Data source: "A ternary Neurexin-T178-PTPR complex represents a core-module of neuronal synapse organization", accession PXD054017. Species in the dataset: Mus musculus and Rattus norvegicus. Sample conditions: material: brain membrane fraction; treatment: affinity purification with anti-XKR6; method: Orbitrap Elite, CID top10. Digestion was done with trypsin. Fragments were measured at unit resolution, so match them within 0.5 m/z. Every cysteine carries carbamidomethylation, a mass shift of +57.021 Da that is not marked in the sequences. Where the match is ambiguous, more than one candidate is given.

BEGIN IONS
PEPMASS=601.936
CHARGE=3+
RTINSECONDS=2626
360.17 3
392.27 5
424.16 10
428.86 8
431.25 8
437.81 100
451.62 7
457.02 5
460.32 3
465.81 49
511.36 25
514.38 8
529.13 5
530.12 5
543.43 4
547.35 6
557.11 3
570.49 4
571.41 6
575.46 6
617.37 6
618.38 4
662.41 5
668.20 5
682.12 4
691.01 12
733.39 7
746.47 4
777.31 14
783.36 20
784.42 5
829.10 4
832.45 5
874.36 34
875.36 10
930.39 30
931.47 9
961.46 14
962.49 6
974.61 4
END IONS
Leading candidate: SHAQPFDFPDDSQNAK 0.99
PTMs: none
Formula: C78H110N22O28
Calculated monoisotopic mass: 1802.7860 Da
Intensity explained: 73%
From protein: Gap junction alpha-1 protein (Gja1, P23242)
Observed mass: 1802.786 Da
Assignments:
437.81	y_8++
465.81	b_8++
874.36	y_8
930.39	b_8
511.36	y_9++
783.36	b_7
777.31	y_7
691.01	y_12++
875.36	y_8 M+1
424.16	b_4
931.47	b_8 M+1
514.38	b_9++
547.35	y_5
784.42	b_7 M+1
662.41	y_6
392.27	b_7++
460.32	y_4